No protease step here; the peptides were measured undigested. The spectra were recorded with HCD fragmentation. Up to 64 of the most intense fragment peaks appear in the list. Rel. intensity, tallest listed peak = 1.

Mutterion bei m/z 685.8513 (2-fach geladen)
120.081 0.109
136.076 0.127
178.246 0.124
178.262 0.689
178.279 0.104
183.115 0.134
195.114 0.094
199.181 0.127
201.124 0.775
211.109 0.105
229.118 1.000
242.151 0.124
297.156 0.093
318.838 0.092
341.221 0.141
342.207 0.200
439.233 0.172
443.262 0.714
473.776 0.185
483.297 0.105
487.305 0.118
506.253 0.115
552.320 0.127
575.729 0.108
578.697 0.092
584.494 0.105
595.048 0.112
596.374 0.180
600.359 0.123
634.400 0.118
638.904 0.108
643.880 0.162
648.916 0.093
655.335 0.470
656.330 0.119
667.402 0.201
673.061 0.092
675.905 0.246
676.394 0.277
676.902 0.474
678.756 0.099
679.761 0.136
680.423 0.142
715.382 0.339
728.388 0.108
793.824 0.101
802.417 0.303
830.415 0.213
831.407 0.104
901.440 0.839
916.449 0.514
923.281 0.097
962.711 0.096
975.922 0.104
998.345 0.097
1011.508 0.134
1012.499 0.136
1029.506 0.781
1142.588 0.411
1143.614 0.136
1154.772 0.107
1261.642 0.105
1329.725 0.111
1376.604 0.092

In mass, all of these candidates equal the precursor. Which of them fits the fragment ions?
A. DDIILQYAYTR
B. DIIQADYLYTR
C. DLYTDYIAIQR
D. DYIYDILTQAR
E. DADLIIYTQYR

DIIQADYLYTR, labeled B. Ion matches (b and y): 1 for A, 10 for B, 3 for C, 0 for D and 0 for E.

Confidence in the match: confident
Peak labels: 229.118 = b2, 901.440 = y7, 1029.506 = y8, 201.124 = a2, 1142.588 = y9, 715.382 = y5, 830.415 = y6, 342.207 = b3, 439.233 = y3, 1012.499 = y8-NH3, 1011.508 = y8-H2O, 136.076 = Y immonium, 552.320 = y4, 656.330 = b6, 506.253 = y8-H2O^2, 211.109 = b2-H2O